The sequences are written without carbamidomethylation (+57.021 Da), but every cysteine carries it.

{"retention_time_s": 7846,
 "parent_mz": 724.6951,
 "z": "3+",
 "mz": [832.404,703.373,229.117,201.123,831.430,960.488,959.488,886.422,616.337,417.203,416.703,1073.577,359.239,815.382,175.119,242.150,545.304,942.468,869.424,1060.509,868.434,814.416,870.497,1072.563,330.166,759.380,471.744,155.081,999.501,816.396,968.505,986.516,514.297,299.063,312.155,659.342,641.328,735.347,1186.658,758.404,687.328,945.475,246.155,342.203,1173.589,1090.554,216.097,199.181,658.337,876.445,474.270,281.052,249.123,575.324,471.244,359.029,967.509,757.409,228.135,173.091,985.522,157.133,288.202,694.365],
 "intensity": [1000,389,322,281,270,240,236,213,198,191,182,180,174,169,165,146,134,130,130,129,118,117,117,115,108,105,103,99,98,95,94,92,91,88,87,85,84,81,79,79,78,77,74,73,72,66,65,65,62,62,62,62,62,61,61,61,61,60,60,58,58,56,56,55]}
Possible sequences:
1. LSEEDLQALIDIPCSELAR, very strong
Elemental formula: C92H154N24O34S
Calculated monoisotopic mass: 2171.0780 Da
Precursor error: -6.7 ppm
Explained intensity: 40%
Bonds covered: 14 of 18
From protein: DNA fragmentation factor subunit alpha (Dffa, A0A8C2MJP3)
Measured neutral mass: 2171.063 Da
Order not fixed by the main ion series: L1-S2, E4-L6, S15-E16
Matched peaks: y1 at 175.119, y2 at 246.155, y3 at 359.239, y5 at 575.324, y6 at 735.347, y7 at 832.404, y7^2 at 416.703, y8 at 945.475, y9 at 1060.509, y10 at 1173.589, b2 at 201.123, b3 at 330.166, b6 at 687.328, b7 at 815.382, b8 at 886.422, b9 at 999.501, b3-H2O at 312.155, int(LID) at 342.203, y7^2 isotope at 417.203
Looks chimeric with: VETLSQVEVILQQSAADIAR, 3+, precursor 724.06. Ions: b2 at 229.117, y4 at 474.270, y5 at 545.304, b6 at 658.337, y7 at 703.373, b7 at 757.409, y8 at 831.430, y9 at 959.488, b9 at 985.522

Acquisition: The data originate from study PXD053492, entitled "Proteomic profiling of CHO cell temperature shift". The sample analysed here came from Cricetulus griseus. Sample details: strain: CHO-K1 (monoclonal antibody producing); material: cells; medium: SFM-II; treatment: 37 °C (no shift). Enzymatic digestion was performed using trypsin. MS instrument: Orbitrap Eclipse | fragmentation: HCD.